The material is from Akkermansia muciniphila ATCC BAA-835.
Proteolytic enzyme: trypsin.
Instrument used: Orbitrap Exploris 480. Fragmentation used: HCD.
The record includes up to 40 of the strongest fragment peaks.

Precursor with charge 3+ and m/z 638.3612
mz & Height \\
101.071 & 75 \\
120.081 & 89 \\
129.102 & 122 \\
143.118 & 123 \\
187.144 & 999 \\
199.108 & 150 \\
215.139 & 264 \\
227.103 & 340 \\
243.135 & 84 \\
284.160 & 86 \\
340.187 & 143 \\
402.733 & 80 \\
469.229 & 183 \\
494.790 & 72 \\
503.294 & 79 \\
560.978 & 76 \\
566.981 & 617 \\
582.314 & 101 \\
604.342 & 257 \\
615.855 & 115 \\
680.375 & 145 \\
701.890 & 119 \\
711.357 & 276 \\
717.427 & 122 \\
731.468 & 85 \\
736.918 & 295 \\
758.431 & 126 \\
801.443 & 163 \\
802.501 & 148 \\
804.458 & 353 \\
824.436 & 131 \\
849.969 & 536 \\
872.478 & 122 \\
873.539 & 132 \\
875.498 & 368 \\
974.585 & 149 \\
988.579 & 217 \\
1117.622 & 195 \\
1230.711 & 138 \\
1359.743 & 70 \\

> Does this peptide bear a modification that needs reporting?
No, nothing to report.

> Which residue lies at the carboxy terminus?
Arginine (R).

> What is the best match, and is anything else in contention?
- TLPELELELASLTEKAR, probability 99%

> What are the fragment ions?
{"y4": 503.294, "y5": 604.342, "y6": 717.427, "y7": 804.458, "y7++": 402.733, "y8": 875.498, "y9": 988.579, "y9++": 494.790, "y10": 1117.622, "y11": 1230.711, "y11++": 615.855, "y12": 1359.743, "y12++": 680.375, "y13++": 736.918, "y14++": 801.443, "y15++": 849.969, "y15+++": 566.981, "b2": 215.139, "a2": 187.144, "int PE-CO": 199.108, "int PE": 227.103, "int EL": 243.135, "int LPE": 340.187, "int PELE": 469.229, "int PELEL": 582.314, "int PELELE": 711.357}